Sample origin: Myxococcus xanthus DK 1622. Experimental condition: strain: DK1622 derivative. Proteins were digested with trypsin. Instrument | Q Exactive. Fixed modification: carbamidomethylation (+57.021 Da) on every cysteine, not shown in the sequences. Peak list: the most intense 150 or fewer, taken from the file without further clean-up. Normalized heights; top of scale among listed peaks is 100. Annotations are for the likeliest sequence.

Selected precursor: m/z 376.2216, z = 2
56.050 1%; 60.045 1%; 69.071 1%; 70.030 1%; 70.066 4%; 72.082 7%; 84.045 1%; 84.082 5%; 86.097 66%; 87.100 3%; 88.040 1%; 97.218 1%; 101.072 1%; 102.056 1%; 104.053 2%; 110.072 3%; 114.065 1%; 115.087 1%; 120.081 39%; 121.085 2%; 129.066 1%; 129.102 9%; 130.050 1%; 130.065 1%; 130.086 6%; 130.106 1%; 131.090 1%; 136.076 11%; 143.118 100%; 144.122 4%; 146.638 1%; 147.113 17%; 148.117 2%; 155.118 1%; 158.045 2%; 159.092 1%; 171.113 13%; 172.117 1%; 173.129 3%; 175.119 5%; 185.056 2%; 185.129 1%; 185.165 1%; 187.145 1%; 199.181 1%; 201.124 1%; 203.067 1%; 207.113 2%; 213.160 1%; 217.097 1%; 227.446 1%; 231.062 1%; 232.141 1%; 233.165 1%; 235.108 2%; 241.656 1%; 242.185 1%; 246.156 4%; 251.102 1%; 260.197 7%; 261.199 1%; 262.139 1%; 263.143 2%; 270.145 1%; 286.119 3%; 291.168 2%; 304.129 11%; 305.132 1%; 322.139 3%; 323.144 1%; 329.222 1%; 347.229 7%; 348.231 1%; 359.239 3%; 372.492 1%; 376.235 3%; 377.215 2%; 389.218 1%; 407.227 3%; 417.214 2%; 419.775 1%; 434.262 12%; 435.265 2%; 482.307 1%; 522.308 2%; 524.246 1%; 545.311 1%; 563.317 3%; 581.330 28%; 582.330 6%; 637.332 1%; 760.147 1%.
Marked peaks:
  147.113 y1 +K
  260.197 y2 +I
  347.229 y3 +S
  434.262 y4 +S
  581.330 y5 +F
  291.168 y5^2+
  171.113 b2 +GL
  129.102 y1-H2O
  130.086 y1-NH3
  242.185 y2-H2O
  329.222 y3-H2O
  563.317 y5-H2O
  143.118 a2
  173.129 internal-SI-CO
  201.124 internal-SI
  207.113 internal-FS-CO
  217.097 internal-FS-H2O
  235.108 internal-FS
  304.129 internal-FSS-H2O
  322.139 internal-FSS
  60.045 imm S
  84.082 imm K-NH3
  86.097 imm L/I
  120.081 imm F
  87.100 imm L/I M+1
  121.085 imm F M+1
  131.090 y1-NH3 M+1
  144.122 a2 M+1
  148.117 y1 M+1
  172.117 b2 M+1
  261.199 y2 M+1
  305.132 internal-FSS-H2O M+1
  323.144 internal-FSS M+1
  348.231 y3 M+1
  435.265 y4 M+1
  582.330 y5 M+1
Hits: {"GLFSSIK": "99%"}
Modifications: none; Molecular formula: C35H58N8O10; Calculated monoisotopic mass: 750.4276 Da; Matched intensity: 81%; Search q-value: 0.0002; Protein match: DnaK family protein (MXAN_3474, Q1D6Q3); Location: 528-534; Taxon: Myxococcus xanthus; Observed mass: 750.429 Da